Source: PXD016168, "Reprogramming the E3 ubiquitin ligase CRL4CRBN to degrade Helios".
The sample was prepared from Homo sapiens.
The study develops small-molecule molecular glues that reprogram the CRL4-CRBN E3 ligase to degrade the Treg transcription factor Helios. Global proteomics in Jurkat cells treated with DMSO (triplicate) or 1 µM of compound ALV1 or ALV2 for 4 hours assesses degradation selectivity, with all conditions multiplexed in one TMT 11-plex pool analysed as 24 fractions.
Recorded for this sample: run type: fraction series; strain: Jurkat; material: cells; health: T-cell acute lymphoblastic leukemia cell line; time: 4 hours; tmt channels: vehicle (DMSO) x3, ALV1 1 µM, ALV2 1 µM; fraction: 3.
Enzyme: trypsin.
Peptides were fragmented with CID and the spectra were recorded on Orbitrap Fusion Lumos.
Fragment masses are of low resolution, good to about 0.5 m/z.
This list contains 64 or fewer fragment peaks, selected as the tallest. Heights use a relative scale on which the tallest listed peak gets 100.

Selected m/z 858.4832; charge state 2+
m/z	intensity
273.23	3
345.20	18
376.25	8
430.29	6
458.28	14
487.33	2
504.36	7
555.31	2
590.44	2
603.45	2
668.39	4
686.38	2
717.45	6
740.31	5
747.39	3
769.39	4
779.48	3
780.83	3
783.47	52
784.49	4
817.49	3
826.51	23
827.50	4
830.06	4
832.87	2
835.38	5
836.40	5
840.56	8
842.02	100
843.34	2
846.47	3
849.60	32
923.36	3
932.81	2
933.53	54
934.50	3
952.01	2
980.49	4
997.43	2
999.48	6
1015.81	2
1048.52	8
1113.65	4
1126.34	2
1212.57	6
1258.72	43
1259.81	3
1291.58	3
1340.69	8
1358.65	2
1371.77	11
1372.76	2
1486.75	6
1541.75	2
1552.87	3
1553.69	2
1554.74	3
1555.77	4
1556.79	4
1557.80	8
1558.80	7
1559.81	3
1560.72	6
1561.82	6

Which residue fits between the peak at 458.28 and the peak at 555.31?
Delta = 97.03; match: proline (P) (residue mass 97.05).

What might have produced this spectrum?
[+229.1629]-DLPLDSENVQK[+229.1629]
How sure: firm, 99%

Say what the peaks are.
933.53 is y_6 | 783.47 is b_5 | 1258.72 is y_9 | 849.60 is p-H2O++ | 345.20 is b_1 | 458.28 is b_2 | 1371.77 is y_10 | 376.25 is y_1 | 1048.52 is y_7 | 1340.69 is b_10 | 504.36 is y_2 | 430.29 is a_2 | 999.48 is b_7 | 1212.57 is b_9 | 717.45 is y_4 | 1113.65 is b_8 | 668.39 is b_4 | 784.49 is b_5 isotope | 846.47 is y_5 | 934.50 is y_6 isotope | 1259.81 is y_9 isotope | 603.45 is y_3 | 555.31 is b_3 | 487.33 is y_2-NH3 | 1372.76 is y_10 isotope

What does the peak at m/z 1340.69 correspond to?
Identity of m/z 1340.69: b_10 - the first 10 residues (DLPLDSENVQ), charge 1+.

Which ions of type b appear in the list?
b1, b2, b3, b4, b5, b7, b8, b9 and b10.

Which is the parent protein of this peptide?
Centrosome-associated protein 350 (CEP350, Q5VT06), residues 2302 to 2312.

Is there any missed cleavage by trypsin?
None present.